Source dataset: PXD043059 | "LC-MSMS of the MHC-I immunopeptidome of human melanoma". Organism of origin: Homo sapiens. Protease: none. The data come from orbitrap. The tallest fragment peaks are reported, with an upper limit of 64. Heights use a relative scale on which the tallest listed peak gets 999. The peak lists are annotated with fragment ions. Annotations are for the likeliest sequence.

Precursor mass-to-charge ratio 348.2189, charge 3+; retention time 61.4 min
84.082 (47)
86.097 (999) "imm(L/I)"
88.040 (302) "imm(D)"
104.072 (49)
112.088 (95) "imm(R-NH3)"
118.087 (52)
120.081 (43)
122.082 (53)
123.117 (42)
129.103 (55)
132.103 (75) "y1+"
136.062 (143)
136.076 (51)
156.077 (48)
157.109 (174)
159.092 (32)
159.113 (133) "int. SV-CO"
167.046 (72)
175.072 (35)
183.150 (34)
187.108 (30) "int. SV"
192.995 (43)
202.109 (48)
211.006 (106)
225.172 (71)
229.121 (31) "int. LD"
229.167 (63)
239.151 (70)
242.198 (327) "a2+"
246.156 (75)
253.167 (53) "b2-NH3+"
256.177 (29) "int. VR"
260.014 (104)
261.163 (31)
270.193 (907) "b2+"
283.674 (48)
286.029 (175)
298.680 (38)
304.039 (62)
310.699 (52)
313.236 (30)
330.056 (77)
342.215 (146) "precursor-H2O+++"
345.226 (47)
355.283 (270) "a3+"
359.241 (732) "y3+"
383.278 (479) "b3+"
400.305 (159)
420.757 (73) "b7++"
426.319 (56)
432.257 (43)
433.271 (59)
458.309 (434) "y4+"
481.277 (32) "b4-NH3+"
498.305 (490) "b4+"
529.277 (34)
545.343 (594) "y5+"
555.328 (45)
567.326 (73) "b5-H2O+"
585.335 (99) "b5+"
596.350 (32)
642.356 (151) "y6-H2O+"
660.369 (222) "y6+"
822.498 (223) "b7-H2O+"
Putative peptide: RLLDSVRAI
Conf.: 0.99
Molecular formula: C45H83N15O13 | Calculated monoisotopic mass: 1041.6295 Da | Mass error: +5.2 ppm | Taxon: Homo sapiens | Measured neutral mass: 1041.635 Da